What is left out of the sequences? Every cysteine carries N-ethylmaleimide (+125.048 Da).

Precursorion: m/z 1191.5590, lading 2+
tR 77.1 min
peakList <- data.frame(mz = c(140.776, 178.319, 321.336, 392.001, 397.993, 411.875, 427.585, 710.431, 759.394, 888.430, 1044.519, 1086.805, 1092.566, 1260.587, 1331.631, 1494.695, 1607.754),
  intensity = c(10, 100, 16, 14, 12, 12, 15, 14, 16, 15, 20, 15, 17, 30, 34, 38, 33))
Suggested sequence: TQGASQAMLYATDGIDSPEDLAK [good]
Mass error: -0.9 ppm
Intensity explained: 45%
Backbone bonds with an ion: 6 of 22
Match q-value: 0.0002
Measured neutral mass: 2381.103 Da
Matched peaks:
y7 759.394
b9 888.430
y10 1044.519
y12 1260.587
y13 1331.631
y14 1494.695
y15 1607.754

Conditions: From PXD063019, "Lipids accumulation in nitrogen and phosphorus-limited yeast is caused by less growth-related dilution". Species listed for the study: Yarrowia lipolytica and Rhodotorula toruloides. Conditions of this sample: strain: IFO0880; material: cells; method: label-free data-dependent acquisition, Orbitrap Fusion Lumos. Digestion of the proteins employed trypsin. Fragmentation was carried out by HCD.